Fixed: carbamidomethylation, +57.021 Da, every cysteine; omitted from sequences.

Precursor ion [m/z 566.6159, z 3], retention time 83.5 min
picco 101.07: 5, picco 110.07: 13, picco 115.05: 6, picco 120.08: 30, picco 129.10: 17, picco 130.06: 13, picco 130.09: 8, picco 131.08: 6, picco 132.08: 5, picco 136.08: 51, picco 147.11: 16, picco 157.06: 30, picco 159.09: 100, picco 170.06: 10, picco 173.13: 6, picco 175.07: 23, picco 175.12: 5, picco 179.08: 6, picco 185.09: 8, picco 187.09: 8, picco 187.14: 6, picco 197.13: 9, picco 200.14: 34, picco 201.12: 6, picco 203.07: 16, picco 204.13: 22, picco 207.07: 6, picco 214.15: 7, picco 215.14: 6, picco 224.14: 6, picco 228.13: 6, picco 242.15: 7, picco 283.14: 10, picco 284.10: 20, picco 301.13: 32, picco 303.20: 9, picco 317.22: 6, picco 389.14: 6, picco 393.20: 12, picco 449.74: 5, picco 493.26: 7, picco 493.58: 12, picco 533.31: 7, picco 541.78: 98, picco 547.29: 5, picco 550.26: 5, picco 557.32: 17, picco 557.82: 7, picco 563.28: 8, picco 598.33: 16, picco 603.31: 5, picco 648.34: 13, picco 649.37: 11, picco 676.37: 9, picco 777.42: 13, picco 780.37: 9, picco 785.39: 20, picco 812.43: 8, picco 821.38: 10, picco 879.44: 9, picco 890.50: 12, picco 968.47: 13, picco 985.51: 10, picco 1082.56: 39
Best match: SDWNIPSIHDVMVGK
Posterior probability: 99%
Formula: C75H116N20O23S | Monoisotopic mass: 1696.8243 Da | Matched intensity: 58% | Backbone bonds with an ion: 11 of 14 | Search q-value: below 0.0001 | From protein: Chitin-binding type-1 domain-containing protein (AXG93_402s1110, A0A176WBW6) | Location: 215-229 | Residues the ladder does not order: S1-D2, H9-D10, V11-M12
Identified fragments:
110.07: imm H
129.10: y1-H2O
130.09: y1-NH3
147.11: y1
159.09: imm W
173.13: SI-CO internal
175.07: a2
185.09: PS internal
200.14: NI-CO internal
201.12: SI internal
203.07: b2
204.13: y2
228.13: NI internal
301.13: WN internal
303.20: y3
389.14: b3
393.20: y7^2
449.74: y8^2
493.26: y9^2
533.31: y5
541.78: y10^2
550.26: PSIHD internal
598.33: y11^2
785.39: y7
968.47: y9-NH3
985.51: y9
1082.56: y10

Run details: Biological source: Marchantia polymorpha. The sample was digested using trypsin. Peptides were fragmented with HCD and the spectra were recorded on Q Exactive Plus.